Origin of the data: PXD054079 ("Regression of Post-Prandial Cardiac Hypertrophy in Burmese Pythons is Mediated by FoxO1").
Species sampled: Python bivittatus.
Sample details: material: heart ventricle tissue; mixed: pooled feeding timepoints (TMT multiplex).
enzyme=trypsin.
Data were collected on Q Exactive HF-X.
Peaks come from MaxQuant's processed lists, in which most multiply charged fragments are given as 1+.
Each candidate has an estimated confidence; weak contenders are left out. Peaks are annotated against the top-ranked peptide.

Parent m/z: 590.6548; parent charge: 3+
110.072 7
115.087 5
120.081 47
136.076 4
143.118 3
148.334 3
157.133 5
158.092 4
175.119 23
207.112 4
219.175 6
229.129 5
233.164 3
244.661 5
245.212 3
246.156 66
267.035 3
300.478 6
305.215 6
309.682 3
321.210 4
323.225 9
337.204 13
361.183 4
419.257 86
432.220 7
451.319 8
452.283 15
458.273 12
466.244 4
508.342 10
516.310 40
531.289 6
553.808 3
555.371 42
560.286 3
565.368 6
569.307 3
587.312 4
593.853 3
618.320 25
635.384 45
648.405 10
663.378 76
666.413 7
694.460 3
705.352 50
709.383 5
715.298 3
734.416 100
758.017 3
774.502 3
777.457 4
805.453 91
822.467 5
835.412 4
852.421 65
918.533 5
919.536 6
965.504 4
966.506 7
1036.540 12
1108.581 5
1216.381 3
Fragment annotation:
y1+	175.119
y2+	246.156
y3+	361.183
y4+	432.220
y5+	531.289
y6+	618.320
y7+	705.352
y8+	852.421
y9+	965.504
y10+	1036.540
b1+	419.257
b2+	516.310
b3+	663.378
b4+	734.416
b5+	805.453
b6+	918.533
y1-NH3+	158.092
y2-NH3+	229.129
a3+	635.384
a5+	777.457
F immonium	120.081
tag ion	305.215
b6+ M+1	919.536
Candidates: {"[+304.2071]-NPFAALFSSVADAR": "99%"}
Modified residues: a TMTpro tag on the N-terminus; Molecular formula: C74[13C]7H125N19[15N]2O23; Theoretical neutral mass: 1768.9433 Da; Cleavages seen: 13 of 13; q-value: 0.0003; Protein: Ubiquitin conjugation factor E4 A (UBE4A, A0A9F2QU65); Taxon: Python bivittatus; Order not shown by the fragments: none